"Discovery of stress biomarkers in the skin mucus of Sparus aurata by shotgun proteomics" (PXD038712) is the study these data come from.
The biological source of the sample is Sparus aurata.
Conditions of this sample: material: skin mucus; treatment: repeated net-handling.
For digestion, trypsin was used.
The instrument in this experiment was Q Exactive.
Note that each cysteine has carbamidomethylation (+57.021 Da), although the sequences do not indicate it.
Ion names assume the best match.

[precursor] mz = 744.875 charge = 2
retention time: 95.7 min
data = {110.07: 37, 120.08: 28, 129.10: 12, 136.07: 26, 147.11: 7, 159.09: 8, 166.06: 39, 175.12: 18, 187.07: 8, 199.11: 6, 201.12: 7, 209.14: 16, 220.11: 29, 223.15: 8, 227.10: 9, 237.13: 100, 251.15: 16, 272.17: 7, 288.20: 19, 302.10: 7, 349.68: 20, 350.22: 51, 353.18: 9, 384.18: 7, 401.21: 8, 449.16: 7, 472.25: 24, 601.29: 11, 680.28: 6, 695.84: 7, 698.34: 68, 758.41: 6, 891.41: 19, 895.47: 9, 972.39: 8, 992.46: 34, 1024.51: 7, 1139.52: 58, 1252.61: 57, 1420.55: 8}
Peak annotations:
mz,ion
175.12,y1+ +R
272.17,y2+ +P
891.41,y7+
992.46,y8+ +T
1139.52,y9+ +F
1252.61,y10+ +L
237.13,b2+ +VH
350.22,b3+ +L
209.14,a2+
223.15,internal-HL-CO
251.15,internal-HL
110.07,H immonium
120.08,F immonium
Peptide matches:
* VHLFTFPCSQPR [99%]
Modified residues: only the fixed ones
Elemental formula: C68H101N19O17S
Matched intensity: 54%
Bond coverage: 6 of 11
Organism: Sparus aurata
Neutral mass: 1487.735 Da
Order taken from the database: V1-H2, F6-Q10
Likely co-fragmented peptide: KDDGTYYEFGEDIPEAPER [z=3] - y3+ 401.21, y4+ 472.25, y5+ 601.29, b6+ 680.28, y6+ 698.34, b8+ 972.39, b12+ 1420.55